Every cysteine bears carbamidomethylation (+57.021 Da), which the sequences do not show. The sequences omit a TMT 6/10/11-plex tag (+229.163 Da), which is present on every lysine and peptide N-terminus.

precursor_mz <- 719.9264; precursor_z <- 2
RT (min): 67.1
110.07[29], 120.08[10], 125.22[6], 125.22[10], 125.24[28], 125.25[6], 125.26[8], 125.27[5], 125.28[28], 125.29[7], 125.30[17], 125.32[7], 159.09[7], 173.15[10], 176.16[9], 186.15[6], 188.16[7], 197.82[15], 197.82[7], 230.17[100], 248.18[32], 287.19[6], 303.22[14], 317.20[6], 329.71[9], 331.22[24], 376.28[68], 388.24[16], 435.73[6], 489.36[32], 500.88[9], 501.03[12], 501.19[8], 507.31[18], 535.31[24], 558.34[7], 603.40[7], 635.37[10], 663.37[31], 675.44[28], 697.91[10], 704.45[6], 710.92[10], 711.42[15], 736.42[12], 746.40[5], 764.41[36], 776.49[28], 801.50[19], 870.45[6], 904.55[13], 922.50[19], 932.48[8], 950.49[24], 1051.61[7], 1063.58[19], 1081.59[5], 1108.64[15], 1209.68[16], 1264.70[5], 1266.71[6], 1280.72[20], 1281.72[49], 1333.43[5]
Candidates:
1. TGFQTWLK	almost certain
Molecular formula: C63[13C]8H109N13[15N]2O16 | Calculated monoisotopic mass: 1437.8386 Da | Mass error: -0.2 ppm | Bonds covered: 7 of 7 | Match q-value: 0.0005 | Measured neutral mass: 1437.838 Da | Order not fixed by the main ion series: none
Fragment ions:
m/z 376.28: y1
m/z 489.36: y2
m/z 675.44: y3
m/z 776.49: y4
m/z 904.55: y5
m/z 1051.61: y6
m/z 1108.64: y7
m/z 331.22: b1
m/z 388.24: b2
m/z 535.31: b3
m/z 663.37: b4
m/z 764.41: b5
m/z 950.49: b6
m/z 1063.58: b7
m/z 746.40: b5-H2O
m/z 932.48: b6-H2O
m/z 303.22: a1
m/z 507.31: a3
m/z 635.37: a4
m/z 736.42: a5
m/z 922.50: a6
m/z 710.92: prec-H2O++
m/z 711.42: prec-NH3++
m/z 120.08: immonium F
m/z 159.09: immonium W
m/z 230.17: tag ion

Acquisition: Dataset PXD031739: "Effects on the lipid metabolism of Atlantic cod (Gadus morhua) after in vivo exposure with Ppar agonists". The analysed material came from Gadus morhua. Recorded for this sample: material: liver. The protein sample was treated with trypsin for digestion. Acquisition details: instrument Q Exactive, fragmentation HCD.